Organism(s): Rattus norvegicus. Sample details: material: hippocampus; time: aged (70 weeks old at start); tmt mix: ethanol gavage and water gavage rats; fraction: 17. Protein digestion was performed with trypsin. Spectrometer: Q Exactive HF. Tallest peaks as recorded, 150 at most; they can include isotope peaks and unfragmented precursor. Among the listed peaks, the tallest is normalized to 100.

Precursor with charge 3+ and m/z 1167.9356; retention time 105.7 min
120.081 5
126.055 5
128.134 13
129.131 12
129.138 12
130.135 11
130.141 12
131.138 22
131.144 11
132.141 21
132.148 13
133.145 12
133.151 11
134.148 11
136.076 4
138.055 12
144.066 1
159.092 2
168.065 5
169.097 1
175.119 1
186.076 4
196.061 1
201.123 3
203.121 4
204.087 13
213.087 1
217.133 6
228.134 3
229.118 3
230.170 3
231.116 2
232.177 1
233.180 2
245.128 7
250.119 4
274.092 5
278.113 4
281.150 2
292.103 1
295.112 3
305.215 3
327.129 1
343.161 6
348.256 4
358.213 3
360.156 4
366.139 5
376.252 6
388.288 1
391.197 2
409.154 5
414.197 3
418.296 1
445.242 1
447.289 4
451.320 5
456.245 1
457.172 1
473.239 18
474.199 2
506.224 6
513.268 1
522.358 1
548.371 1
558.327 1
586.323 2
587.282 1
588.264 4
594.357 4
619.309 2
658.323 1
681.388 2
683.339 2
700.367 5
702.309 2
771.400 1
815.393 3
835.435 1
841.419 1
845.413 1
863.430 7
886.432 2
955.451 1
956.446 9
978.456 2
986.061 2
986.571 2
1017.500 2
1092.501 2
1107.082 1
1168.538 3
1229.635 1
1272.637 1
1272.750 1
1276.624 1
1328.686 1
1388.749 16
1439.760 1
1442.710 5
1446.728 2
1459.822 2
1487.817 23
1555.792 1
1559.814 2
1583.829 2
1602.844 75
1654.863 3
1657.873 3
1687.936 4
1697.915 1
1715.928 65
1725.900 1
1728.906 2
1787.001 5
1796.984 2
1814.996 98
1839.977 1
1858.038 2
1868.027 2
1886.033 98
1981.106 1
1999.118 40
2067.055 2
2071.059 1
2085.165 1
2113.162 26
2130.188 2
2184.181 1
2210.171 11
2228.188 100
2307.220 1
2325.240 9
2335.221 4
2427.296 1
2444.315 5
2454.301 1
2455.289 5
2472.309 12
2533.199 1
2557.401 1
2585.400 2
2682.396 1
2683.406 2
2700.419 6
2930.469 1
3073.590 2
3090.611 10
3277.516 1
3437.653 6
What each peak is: 281.150 is y2; 376.252 is b1; 447.289 is b2; 594.357 is b3; 681.388 is b4; 841.419 is b5; 956.446 is b6; 1388.749 is b7; 1487.817 is b8; 1602.844 is b9; 1715.928 is b10; 1814.996 is b11; 1886.033 is b12; 1999.118 is b13; 2113.162 is b14; 2228.188 is b15; 2325.240 is b16; 2472.309 is b17; 2585.400 is b18; 2700.419 is b19; 3090.611 is b22; 1697.915 is b10-H2O; 1796.984 is b11-H2O; 1868.027 is b12-H2O; 1981.106 is b13-H2O; 2210.171 is b15-H2O; 2307.220 is b16-H2O; 2454.301 is b17-H2O; 2455.289 is b17-NH3; 2682.396 is b19-H2O; 2683.406 is b19-NH3; 3073.590 is b22-NH3; 348.256 is a1; 1459.822 is a8; 1687.936 is a10; 1787.001 is a11; 1858.038 is a12; 2085.165 is a14; 2444.315 is a17; 2557.401 is a18; 201.123 is int(DI-CO); 203.121 is int(MV-CO); 213.087 is int(DP); 217.133 is int(PF-CO); 228.134 is int(IN); 229.118 is int(DI); 231.116 is int(MV); 245.128 is int(PF); 250.119 is int(NY-CO); 278.113 is int(NY); 295.112 is int(YM); 327.129 is int(NDP); 343.161 is int(IND); 358.213 is int(PFI); 360.156 is int(DPF); 391.197 is int(LNY); 409.154 is int(NYM); 414.197 is int(AIND); 456.245 is int(IDLN); 473.239 is int(DPFI); 474.199 is int(NDPF); 506.224 is int(DLNY); 586.323 is int(PFIDL); 700.367 is int(PFIDLN); 120.081 is F immonium; 136.076 is Y immonium; 305.215 is cleaved tag; 128.134 is reporter; 129.131 is reporter; 129.138 is reporter; 130.135 is reporter; 130.141 is reporter; 131.138 is reporter; 131.144 is reporter; 132.141 is reporter; 132.148 is reporter; 133.145 is reporter; 133.151 is reporter; 134.148 is reporter
Best match: (+304.21)-AAFSC(+57.02)DK(+304.21)VDIVAINDPFIDLNYMVY - 0.99
Modified residues: a TMTpro tag on the N-terminus, carbamidomethylation on C5 and a TMTpro tag on K7; Chemical formula: C148[13C]14H247N31[15N]4O46S2; Backbone bonds with an ion: 21 of 24; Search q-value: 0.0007; Cleavage: one end was not made by the enzyme; Order taken from the database: L20-Y22, V24-Y25